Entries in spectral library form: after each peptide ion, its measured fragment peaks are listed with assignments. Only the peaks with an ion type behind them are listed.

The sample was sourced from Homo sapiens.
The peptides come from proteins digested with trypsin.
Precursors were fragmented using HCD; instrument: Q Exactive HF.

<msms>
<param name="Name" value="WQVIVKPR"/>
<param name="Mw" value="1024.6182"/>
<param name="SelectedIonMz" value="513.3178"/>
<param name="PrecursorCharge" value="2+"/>
<mass>158.09 159.09 175.12 255.15 272.17 298.12 315.14 400.27 499.34 612.42 711.49 822.52 839.55</mass>
<int>21 100 92 20 48 29 26 11 28 42 66 21 13</int>
<ion>"y1-NH3" "Imm-W" "y1" "y2-NH3" "y2" "b2-NH3" "b2" "y3" "y4" "y5" "y6" "y7-NH3" "y7"</ion>
</msms>
Assignment confidence: 0.99